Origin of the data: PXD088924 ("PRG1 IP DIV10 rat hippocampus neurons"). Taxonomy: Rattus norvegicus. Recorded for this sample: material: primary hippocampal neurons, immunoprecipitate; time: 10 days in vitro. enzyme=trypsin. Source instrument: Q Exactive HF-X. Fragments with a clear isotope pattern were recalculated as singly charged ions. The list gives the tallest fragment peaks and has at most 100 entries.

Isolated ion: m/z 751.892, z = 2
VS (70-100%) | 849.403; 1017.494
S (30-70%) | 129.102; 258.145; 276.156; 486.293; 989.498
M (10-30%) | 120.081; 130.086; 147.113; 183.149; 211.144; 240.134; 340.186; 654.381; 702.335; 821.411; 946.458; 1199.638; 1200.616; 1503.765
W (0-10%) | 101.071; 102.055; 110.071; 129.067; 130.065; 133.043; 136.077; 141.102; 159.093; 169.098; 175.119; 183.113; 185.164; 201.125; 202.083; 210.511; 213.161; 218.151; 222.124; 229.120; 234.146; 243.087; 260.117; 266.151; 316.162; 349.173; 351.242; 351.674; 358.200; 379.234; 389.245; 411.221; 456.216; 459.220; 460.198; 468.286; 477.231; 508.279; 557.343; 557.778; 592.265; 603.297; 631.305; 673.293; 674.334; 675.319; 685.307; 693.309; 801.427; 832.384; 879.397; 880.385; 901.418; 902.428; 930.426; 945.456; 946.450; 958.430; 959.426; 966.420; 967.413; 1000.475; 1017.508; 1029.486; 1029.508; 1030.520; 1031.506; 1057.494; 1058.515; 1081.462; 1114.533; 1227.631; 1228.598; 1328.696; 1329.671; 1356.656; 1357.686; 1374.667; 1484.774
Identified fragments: y(1) +K (147.113); y(2) +E (276.156); y(3) +I (389.245); y(4) +P (486.293); y(6) +PA (654.381); b(2) +CR (260.117); b(6) (631.305); b(7) +A (702.335); b(7)²⁺ (351.674); b(8) +F (849.403); b(9) +P (946.458); b(10) +A (1017.494); b(11)²⁺ +P (557.778); b(12) +I (1227.631); y(1)-H2O (129.102); y(1)-NH3 (130.086); y(2)-H2O (258.145); y(4)-H2O (468.286); b(2)-NH3 (243.087); b(7)-NH3 (685.307); b(8)-NH3 (832.384); b(10)-NH3 (1000.475); a(8) (821.411); a(10) (989.498); a(12) (1199.638); int. PA-CO (141.102); int. PA (169.098); int. PI-CO (183.149); int. NS (202.083); int. PI (211.144); int. PAP (266.151); int. PIE (340.186); int. PAPI (379.234); int. APIE (411.221); int. PAPIE (508.279); E immonium (102.055); F immonium (120.081)
Best hit: CRVNSAAFPAPIEK [secure, 99%]
Chemical formula: C66H107N19O19S | Calculated monoisotopic mass: 1501.7711 Da | Share of listed intensity explained: 74% | Bond coverage: 9 of 13 | Measured neutral mass: 1501.769 Da | Residues the ladder does not order: C1-R2, V3-A6